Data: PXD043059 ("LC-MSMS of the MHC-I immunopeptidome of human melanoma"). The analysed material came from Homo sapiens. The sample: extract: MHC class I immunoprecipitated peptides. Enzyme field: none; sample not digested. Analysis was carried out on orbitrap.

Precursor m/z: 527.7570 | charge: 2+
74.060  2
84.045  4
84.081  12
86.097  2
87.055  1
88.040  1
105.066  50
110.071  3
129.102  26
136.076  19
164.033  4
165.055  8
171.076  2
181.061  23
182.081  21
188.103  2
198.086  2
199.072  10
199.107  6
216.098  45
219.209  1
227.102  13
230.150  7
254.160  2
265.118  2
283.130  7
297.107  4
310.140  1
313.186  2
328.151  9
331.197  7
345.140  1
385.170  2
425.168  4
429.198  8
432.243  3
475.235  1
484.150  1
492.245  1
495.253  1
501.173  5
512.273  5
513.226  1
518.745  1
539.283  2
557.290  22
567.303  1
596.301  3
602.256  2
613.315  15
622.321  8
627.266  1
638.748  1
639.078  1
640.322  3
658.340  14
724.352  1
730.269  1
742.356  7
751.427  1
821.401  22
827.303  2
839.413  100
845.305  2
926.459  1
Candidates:
1. SQPETTKTY	99%
PTMs: none
Chemical formula: C45H71N11O18
Precursor mass error: +1.5 ppm
Share of listed intensity explained: 70%
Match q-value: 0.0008
Source protein: Microtubule-associated protein 2 (MAP2, P11137)
Residues: 199-207
Organism: Homo sapiens
Order not fixed by the main ion series: S1-Q2, T6-K7
Fragment matches:
m/z 839.413: y7
m/z 216.098: b2
m/z 557.290: internal-PETTK
m/z 821.401: y7-H2O
m/z 182.081: y1
m/z 136.076: imm Y
m/z 613.315: y5
m/z 658.340: internal-PETTKT
m/z 227.102: internal-PE
m/z 84.081: imm K-NH3
m/z 199.072: b2-NH3
m/z 328.151: internal-PET
m/z 429.198: internal-PETT
m/z 331.197: internal-TTK
m/z 742.356: y6
m/z 230.150: internal-TK
m/z 283.130: y2
m/z 199.107: internal-PE-CO
m/z 512.273: y4
m/z 84.045: imm E-H2O
m/z 425.168: b4-NH3
m/z 432.243: internal-TTKT
m/z 596.301: y5-NH3
m/z 74.060: imm T
m/z 188.103: a2
m/z 198.086: b2-H2O
m/z 313.186: internal-TTK-H2O
m/z 265.118: y2-H2O
m/z 724.352: y6-H2O
m/z 627.266: b6-NH3
m/z 518.745: parent-H2O 2+
m/z 475.235: y8-H2O 2+
m/z 495.253: y4-NH3
m/z 310.140: internal-PET-H2O